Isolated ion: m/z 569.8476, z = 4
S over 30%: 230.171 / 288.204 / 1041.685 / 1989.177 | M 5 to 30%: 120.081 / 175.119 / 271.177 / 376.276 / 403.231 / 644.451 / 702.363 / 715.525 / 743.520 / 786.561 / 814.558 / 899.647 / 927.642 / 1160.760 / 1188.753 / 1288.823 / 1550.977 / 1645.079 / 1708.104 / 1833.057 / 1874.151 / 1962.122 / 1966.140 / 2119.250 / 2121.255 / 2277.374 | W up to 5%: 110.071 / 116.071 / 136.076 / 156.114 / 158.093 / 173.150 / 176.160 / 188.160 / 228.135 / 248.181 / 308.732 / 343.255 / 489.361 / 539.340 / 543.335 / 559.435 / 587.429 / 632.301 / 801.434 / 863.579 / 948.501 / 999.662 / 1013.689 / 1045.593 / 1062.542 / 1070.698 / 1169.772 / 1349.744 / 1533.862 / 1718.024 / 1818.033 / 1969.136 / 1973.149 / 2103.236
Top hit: (+229.16)-K(+229.16)GVAINFVK(+229.16)NDDIR
P(correct): 0.99
Mods: a TMT 6/10/11-plex tag on the N-terminus, a TMT 6/10/11-plex tag on K1 and a TMT 6/10/11-plex tag on K9; Calculated mass: 2275.3621 Da; Bond coverage: 11 of 13; From protein: Eukaryotic initiation factor 4A-III (EIF4A3, P38919); Position in protein: 374-387; Taxon: Homo sapiens; Neutral mass: 2275.361 Da
Peak identities:
120.081,imm F
158.093,y1-NH3
175.119,y1
228.135,internal IN
230.171,intact tag
271.177,y2-NH3
288.204,y2
403.231,y3
559.435,a1
587.429,b1
632.301,y5
644.451,b2
702.363,internal K(+229.16)NDD
715.525,a3
743.520,b3
786.561,a4
814.558,b4
899.647,a5
927.642,b5
1013.689,a6
1041.685,b6
1160.760,a7
1188.753,b7
1349.744,y9
1533.862,y11
1645.079,b9
1874.151,b11
1989.177,b12

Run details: Organism: Homo sapiens. The sample: strain: iPSC line with NKX2-1 GFP and SFTPC tdTomato reporters; material: iPSC-derived alveolar epithelial type 2 cells; genotype: doxycycline-inducible KRAS G12D in AAVS1; extract: whole proteome; tmt mix: doxycycline vs vehicle. Digestion protease: trypsin. Measured on Q Exactive HF-X. Charge deconvolution was applied to those fragments whose charge was readable.